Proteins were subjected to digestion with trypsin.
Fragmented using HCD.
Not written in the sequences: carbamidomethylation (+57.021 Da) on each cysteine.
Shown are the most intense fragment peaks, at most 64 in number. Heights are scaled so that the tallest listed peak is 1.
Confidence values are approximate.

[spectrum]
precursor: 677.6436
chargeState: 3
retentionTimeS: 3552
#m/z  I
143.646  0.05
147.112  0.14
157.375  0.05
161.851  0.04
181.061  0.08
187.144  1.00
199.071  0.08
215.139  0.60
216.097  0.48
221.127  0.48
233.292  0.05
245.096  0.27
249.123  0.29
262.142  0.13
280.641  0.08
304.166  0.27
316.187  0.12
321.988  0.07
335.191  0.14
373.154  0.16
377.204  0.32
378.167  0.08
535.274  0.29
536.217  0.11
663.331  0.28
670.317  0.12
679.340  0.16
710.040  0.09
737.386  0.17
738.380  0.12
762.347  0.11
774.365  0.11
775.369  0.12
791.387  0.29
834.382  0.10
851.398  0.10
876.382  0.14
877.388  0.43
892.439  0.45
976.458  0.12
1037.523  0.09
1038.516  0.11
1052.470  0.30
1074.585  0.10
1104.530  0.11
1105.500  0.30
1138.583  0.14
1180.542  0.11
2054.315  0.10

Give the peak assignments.
147.112 -> y1 | 187.144 -> a2 | 215.139 -> b2 | 216.097 -> int QS | 245.096 -> int PM[Oxidation] | 316.187 -> b3 | 373.154 -> int PM[Oxidation]Q | 377.204 -> y3 | 535.274 -> y5 | 536.217 -> int PM[Oxidation]QY | 663.331 -> y6 | 670.317 -> b6-18 | 774.365 -> y7-17 | 791.387 -> y7 | 851.398 -> b7 | 892.439 -> y8 | 1052.470 -> y9

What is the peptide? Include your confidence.
- TLTPM[Oxidation]QYQCTQQSATEK, 99%

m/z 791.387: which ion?
Ion: y7. m/z: 791.387. Corresponds to the last 7 residues (QQSATEK), charge 1+.